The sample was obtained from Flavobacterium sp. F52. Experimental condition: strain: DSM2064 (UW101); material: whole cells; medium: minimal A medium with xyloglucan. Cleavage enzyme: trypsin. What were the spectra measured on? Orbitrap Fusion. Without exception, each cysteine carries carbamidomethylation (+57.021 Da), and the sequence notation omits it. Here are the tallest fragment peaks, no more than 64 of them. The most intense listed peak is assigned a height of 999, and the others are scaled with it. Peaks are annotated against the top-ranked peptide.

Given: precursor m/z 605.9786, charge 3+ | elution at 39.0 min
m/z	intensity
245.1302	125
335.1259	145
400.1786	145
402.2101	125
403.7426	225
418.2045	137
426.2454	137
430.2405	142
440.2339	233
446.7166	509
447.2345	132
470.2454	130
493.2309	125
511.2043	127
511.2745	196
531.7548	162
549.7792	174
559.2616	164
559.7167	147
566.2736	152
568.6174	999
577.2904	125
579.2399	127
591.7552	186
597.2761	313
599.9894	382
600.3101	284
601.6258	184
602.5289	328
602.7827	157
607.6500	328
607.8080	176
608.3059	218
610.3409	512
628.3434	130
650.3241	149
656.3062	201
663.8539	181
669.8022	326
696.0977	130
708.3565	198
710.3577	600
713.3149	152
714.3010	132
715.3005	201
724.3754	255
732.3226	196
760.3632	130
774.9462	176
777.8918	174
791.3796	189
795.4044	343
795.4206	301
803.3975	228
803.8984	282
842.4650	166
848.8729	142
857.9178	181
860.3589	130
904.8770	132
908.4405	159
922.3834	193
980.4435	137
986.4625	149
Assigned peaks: 440.2339 y3, 511.2745 y4, 610.3409 y5, 724.3754 y6, 608.3059 y10²⁺, 710.3577 y12²⁺, 803.3975 y13²⁺, 600.3101 p-NH3³⁺, 803.8984 y13²⁺ isotope
Leading candidate: LPWGFTYNLNVAHQR
Confidence: 0.99
Runners-up: nothing close
Modified residues: none
Formula: C85H122N24O21
Backbone bonds with an ion: 7 of 14
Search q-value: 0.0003
Neutral mass: 1814.914 Da
Stretches of unproven order: L1-P2, G4-F5, T6-L9, H13-R15